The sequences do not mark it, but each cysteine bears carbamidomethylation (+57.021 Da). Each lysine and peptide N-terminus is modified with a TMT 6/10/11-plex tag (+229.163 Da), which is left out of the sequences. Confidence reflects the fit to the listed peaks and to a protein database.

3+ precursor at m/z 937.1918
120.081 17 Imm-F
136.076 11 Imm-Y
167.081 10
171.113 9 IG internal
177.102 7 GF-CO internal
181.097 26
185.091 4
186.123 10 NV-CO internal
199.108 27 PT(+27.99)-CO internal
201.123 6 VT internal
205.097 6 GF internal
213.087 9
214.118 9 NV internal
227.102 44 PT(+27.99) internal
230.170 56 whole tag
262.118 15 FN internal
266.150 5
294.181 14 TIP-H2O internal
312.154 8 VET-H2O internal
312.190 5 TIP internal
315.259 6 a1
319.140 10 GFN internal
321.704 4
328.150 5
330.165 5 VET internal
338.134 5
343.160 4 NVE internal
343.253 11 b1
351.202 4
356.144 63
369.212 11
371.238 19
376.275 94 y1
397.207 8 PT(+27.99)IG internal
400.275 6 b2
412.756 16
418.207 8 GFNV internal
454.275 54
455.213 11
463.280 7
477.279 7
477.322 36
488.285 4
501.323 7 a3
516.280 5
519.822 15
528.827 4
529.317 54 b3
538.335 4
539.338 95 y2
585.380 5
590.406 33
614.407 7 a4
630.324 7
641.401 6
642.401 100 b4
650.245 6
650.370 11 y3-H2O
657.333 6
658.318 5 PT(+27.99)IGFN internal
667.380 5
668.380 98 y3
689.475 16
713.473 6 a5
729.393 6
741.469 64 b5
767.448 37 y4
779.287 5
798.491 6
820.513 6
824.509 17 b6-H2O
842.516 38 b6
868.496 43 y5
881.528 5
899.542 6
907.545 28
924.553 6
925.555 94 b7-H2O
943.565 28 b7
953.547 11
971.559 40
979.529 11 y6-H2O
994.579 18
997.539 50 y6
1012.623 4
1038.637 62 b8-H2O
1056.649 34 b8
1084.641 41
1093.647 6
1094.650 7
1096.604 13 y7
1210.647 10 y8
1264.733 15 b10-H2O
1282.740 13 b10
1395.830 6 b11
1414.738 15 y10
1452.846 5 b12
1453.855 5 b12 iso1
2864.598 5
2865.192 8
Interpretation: LGEIVTTIPT(+27.99)IGFNVETVEYK
Certainty: 85%
Modifications: formylation on T10; Molecular formula: C124[13C]8H211N25[15N]2O39; Calculated mass: 2808.5567 Da; Precursor error: -1.1 ppm; Share of listed intensity explained: 68%; Residues the ladder does not order: P9-T10

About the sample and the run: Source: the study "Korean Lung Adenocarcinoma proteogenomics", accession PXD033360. This sample is of Homo sapiens origin. Sample details: material: lung tissue; clinical group: never-smoker lung adenocarcinoma without EGFR or ALK alteration; extract: tryptic peptides, high-pH reversed-phase fraction, global proteome; fraction: 10. Peptides were produced with trypsin as the protease. The fragmentation method was HCD, and the measurements were made on Q Exactive.